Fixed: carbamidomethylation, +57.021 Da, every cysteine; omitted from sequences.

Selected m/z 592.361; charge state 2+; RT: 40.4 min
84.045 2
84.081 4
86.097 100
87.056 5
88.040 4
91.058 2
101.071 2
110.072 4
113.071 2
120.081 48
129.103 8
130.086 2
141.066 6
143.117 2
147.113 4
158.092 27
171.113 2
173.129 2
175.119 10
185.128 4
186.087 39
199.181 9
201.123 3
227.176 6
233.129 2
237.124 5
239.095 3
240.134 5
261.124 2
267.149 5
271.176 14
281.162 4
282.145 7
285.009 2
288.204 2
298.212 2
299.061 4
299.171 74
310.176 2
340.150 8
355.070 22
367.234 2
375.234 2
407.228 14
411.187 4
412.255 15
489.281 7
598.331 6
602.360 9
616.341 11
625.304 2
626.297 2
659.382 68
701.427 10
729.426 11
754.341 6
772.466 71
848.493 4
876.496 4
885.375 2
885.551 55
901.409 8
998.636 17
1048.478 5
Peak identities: {"immonium L/I": 86.097, "a1+": 87.056, "int(LG-CO)": 143.117, "a2+": 158.092, "int(LG)": 171.113, "int(SI-CO)": 173.129, "y1+": 175.119, "int(AL)": 185.128, "b2+": 186.087, "int(LL-CO)": 199.181, "int(SI)": 201.123, "int(LL)": 227.176, "a3+": 271.176, "b3-H2O+": 281.162, "b3-NH3+": 282.145, "y2+": 288.204, "int(ALL)": 298.212, "b3+": 299.171, "y3+": 375.234, "b4+": 412.255, "y4+": 489.281, "y5+": 602.360, "y6+": 659.382, "y7+": 772.466, "y8+": 885.551, "y9+": 998.636}
Best match: NALLLGLNSIR
Probability correct: 0.99
Formula: C52H94N16O15; Matched intensity: 70%; Bonds covered: 9 of 10; Protein: tRNA (cytosine(72)-C(5))-methyltransferase NSUN6 (NSUN6, Q8TEA1); Residues: 278-288; Stretches of unproven order: N1-A2

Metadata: The sample was sourced from Homo sapiens. The experiment used HCD for fragmentation.